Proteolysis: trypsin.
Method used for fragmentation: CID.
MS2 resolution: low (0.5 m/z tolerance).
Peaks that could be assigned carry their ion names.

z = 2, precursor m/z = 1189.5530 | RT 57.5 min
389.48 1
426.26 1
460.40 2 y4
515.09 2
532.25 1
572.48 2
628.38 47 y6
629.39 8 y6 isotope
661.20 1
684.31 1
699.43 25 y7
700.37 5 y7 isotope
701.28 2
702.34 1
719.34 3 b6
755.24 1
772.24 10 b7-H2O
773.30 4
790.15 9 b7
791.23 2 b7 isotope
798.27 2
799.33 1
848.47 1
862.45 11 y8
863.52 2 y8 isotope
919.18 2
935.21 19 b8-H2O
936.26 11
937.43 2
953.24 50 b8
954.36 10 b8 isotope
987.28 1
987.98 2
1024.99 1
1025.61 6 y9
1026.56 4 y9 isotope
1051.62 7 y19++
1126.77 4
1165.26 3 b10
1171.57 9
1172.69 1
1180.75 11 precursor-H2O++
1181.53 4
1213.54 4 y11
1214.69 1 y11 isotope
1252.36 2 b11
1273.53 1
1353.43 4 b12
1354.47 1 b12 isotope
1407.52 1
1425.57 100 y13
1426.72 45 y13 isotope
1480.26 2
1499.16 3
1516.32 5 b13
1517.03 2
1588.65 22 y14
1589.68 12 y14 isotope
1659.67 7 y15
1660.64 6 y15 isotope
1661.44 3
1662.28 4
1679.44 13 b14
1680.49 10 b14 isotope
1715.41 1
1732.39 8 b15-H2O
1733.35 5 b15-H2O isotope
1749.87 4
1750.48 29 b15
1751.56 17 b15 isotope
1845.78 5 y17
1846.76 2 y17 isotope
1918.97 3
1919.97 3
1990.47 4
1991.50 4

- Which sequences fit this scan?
  EFQQGEAYPDSTYYAPAAITR (confident)

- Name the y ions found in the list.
  y4, y6, y7, y8, y9, y11, y13, y14, y15, y17 and y19.

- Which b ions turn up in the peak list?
  b6, b7, b8, b10, b11, b12, b13, b14 and b15.

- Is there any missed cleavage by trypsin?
  Zero.

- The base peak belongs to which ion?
  The ion y13 gives the peak at m/z 1425.57; it corresponds to the last 13 residues (PDSTYYAPAAITR), charge 1+.